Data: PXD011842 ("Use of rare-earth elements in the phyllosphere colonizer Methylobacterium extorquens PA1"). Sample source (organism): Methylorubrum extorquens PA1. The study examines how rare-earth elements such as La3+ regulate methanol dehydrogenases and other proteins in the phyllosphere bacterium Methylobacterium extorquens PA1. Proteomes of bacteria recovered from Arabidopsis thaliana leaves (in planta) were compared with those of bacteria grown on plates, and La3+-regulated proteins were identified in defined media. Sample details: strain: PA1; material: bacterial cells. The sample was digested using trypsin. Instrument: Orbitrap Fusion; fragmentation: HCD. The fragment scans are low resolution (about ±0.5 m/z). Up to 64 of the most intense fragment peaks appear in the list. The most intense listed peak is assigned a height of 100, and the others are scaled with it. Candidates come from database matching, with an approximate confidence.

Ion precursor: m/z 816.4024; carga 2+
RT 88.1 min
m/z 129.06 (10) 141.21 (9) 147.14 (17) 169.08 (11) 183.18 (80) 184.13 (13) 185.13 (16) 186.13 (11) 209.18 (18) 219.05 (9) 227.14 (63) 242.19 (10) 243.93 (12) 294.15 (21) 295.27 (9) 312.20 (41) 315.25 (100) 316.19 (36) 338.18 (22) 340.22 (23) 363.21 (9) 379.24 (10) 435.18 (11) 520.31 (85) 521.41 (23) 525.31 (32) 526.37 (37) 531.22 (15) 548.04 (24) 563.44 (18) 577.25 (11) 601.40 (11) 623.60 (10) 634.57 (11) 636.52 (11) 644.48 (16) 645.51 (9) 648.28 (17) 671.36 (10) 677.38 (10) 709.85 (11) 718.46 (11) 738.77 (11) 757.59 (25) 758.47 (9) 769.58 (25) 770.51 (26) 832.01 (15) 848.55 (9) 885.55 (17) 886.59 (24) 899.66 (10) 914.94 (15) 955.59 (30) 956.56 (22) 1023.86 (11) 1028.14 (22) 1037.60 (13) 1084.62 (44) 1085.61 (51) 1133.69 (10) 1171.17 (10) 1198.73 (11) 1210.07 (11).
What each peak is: 315.25 = y3, 520.31 = a5, 1084.62 = y9, 525.31 = y5, 955.59 = y8, 769.58 = y7, 338.18 = b3, 956.56 = y8 M+1, 209.18 = b2, 147.14 = y1, 531.22 = b5-NH3, 435.18 = b4, 677.38 = b6
Sequences that fit: {"(-17.03)-QPEPIEWDEPLPAK": "99%"}
Modifications: cyclisation to pyroglutamate on the N-terminus
Theoretical neutral mass: 1630.7879 Da
Error: +1.4 ppm
Cleavages seen: 9 of 13
Residues the ladder does not order: Q1-P2, D8-E9, P10-L11, P12-A13